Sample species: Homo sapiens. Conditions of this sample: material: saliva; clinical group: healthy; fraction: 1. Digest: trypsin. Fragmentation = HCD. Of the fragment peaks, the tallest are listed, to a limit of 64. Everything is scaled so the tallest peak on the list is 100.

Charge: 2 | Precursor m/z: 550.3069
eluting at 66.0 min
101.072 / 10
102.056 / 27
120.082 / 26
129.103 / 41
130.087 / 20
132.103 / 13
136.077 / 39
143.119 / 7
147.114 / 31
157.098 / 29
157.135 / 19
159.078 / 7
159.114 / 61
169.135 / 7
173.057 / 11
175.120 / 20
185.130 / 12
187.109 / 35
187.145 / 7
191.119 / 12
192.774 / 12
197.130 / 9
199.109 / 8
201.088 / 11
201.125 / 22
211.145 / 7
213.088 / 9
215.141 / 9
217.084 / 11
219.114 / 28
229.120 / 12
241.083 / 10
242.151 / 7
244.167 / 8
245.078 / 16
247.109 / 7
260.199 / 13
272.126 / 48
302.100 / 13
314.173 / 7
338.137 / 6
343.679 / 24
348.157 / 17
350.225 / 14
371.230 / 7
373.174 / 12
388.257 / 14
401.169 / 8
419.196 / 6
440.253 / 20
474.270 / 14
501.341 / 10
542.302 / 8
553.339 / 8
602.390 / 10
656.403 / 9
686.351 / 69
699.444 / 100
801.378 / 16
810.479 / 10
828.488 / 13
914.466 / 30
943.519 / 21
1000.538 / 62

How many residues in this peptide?
It has 10 residues.

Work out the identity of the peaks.
m/z 147.114: y1
m/z 260.199: y2
m/z 388.257: y3
m/z 501.341: y4
m/z 602.390: y5
m/z 699.444: y6
m/z 350.225: y6^2
m/z 828.488: y7
m/z 943.519: y8
m/z 1000.538: y9
m/z 157.098: b2
m/z 272.126: b3
m/z 401.169: b4
m/z 130.087: y1-NH3
m/z 371.230: y3-NH3
m/z 810.479: y7-H2O
m/z 129.103: a2
m/z 373.174: a4
m/z 302.100: int. GDQ[Deamidated]
m/z 440.253: int. PTLQ
m/z 553.339: int. PTLQL
m/z 101.072: imm. Q

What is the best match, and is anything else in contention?
VGDQ[Deamidated]PTLQLK (confidence 0.99)